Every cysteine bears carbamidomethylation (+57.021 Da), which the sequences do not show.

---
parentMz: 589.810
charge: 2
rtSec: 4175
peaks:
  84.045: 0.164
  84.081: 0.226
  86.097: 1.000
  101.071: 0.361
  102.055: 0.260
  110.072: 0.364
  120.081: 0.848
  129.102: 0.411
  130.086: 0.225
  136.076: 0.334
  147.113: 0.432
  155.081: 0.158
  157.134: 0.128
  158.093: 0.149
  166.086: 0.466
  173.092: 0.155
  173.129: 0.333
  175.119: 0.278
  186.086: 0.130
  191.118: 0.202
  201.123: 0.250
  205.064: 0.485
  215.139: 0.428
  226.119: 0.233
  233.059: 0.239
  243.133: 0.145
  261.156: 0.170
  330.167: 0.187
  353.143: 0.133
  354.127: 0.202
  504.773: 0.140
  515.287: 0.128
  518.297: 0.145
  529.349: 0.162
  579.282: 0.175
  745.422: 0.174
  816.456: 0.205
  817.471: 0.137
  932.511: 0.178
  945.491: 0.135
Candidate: VM[+15.9949]DSVLSGINK
Probability: 99%
Modified residues: oxidation on M2
Theoretical neutral mass: 1177.6013 Da
Explained intensity: 27%
Backbone bonds with an ion: 5 of 10
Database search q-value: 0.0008
From protein: Serine/threonine-protein phosphatase 4 regulatory subunit 1 (ppfr-1, G5ECH5)
Taxon: Caenorhabditis elegans
Neutral mass: 1177.605 Da
Order not shown by the fragments: V1-M2, S4-L6, S7-I9
Marked peaks:
ion	m/z
Imm-K-NH3	84.081
Imm-L/I	86.097
y1-H2O	129.102
y1-NH3	130.086
y1	147.113
y2	261.156
y5	518.297
y8	817.471
y9	932.511

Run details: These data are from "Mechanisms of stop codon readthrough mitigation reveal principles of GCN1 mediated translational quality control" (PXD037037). The study's record names Caenorhabditis elegans and Homo sapiens. Enzyme used for proteolysis: trypsin. Fragmentation by HCD; spectra measured on Q Exactive HF.